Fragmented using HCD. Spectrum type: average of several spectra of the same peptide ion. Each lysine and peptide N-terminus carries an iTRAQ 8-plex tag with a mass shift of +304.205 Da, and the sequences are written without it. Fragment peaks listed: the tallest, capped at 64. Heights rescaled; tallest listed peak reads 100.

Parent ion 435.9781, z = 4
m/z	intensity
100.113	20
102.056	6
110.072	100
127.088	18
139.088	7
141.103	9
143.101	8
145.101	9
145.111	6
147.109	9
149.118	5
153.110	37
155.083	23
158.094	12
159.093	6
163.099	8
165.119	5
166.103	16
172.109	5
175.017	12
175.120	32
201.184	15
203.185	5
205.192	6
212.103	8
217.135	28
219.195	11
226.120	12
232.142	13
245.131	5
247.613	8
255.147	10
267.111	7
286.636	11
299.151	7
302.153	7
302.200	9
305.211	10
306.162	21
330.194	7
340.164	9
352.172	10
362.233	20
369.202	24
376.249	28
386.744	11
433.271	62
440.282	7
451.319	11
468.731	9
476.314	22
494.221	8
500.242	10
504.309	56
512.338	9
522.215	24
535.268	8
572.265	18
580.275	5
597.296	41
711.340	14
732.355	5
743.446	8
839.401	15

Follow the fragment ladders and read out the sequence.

From precursor m/z 435.9781 and charge 4+, the neutral mass comes to 1739.883 Da.

y fragments, read from the C-terminus, starting with one water and one proton (19.018):
y1 175.120: +156.102 = R
y2 232.142: +57.022 = G
y3 369.202: +137.060 = H
y4 500.242: +131.040 = M
y5 597.296: +97.054 = P
y6 711.340: +114.044 = N
y? 839.401: +128.061 = perhaps Q, or A + G (order unknown)
From the final y ion to the whole peptide (MH+): 901.49 = a stretch of undetermined residues

The b series goes from the N-terminus, and its starting value is a proton (1.007):
b1 376.249: +375.242 = A with the terminal +304.21
b2 433.271: +57.022 = G
b3 504.309: +71.038 = A

The complement of y 839.401 lies 398.19 from b 504.309: a stretch of undetermined residues

Reading, N- to C-terminus: AGA[gap 398.19][gap 128.061]NPMHGR (unresolved stretches are given as masses).

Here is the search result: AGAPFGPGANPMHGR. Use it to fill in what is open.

PFGP accounts for the 398.19 gap (calc. 398.195).
GA accounts for the 128.061 gap (calc. 128.059).
Total: 1739.883 Da calculated, 1739.883 Da from the precursor.

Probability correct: 99%
Labelled peaks:
mz,ion
175.120,y1
232.142,y2
369.202,y3
500.242,y4
597.296,y5
299.151,y5++
711.340,y6
839.401,y8
468.731,y9++
376.249,b1
433.271,b2
504.309,b3
158.094,y1-NH3
352.172,y3-NH3
580.275,y5-NH3
476.314,a3
127.088,internal GP-CO
155.083,internal GP
212.103,internal NP
217.135,internal PF-CO
226.120,internal GAP
245.131,internal PF
302.153,internal PFG
340.164,internal PGAN
110.072,H immonium
305.211,intact tag